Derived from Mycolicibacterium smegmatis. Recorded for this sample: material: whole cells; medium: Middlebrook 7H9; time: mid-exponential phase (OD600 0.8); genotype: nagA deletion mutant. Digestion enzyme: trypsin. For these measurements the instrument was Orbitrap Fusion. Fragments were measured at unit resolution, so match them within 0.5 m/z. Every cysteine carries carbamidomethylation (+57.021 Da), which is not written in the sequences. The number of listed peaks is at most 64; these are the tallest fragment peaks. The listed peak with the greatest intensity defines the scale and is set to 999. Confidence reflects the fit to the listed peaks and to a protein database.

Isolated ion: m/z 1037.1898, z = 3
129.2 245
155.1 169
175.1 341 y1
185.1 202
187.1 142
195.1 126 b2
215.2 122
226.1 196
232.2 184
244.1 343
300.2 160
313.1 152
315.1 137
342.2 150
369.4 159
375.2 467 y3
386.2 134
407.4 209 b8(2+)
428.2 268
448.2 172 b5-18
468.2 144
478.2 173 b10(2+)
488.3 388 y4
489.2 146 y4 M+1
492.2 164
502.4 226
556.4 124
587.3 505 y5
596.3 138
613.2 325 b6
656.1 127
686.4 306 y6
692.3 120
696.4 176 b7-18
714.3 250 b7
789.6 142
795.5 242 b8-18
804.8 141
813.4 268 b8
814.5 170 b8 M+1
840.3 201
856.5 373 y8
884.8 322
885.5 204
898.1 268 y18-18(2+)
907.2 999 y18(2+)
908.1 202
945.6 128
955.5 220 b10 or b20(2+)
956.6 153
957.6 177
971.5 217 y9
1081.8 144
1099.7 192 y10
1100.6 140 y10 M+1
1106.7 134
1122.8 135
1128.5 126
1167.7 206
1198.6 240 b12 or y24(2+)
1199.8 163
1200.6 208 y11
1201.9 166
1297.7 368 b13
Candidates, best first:
- GHVTAFTVAAQDVPGASDGQTQDGLVVIAER	very strong
PTMs: none
Calculated monoisotopic mass: 3108.5476 Da
Mass error: -0.0 ppm
Matched intensity: 53%
Backbone bonds with an ion: 15 of 30
Source protein: Acyl-AMP synthetase (MSMEI_3384, I7G1Y7)
Residues: 525-555
Taxon: Mycolicibacterium smegmatis
Residues the ladder does not order: G1-H2, V3-F6, Q11-V13, P14-Q20, G24-L25, A29-E30